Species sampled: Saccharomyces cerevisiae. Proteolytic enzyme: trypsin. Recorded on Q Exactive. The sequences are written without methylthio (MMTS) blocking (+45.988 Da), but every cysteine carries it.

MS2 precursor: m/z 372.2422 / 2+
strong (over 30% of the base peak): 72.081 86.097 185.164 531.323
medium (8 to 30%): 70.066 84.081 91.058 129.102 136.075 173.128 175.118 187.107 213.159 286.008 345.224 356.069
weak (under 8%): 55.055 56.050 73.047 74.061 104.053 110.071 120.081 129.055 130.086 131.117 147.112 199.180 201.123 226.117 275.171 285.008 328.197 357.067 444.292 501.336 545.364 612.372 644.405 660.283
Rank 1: VLSVLGR [99%]
Modified residues: none; Elemental formula: C33H62N10O9; Precursor error: -0.4 ppm; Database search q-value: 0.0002; From protein: DNA-directed RNA polymerase I subunit RPA190 (RPA190, P10964)
Marked peaks: 86.097: imm L/I, 531.323: y5, 72.081: imm V, 185.164: a2, 173.128: internal LS-CO, 187.107: internal SV, 213.159: b2, 175.118: y1, 345.224: y3, 444.292: y4, 644.405: y6, 201.123: internal LS, 328.197: y3-NH3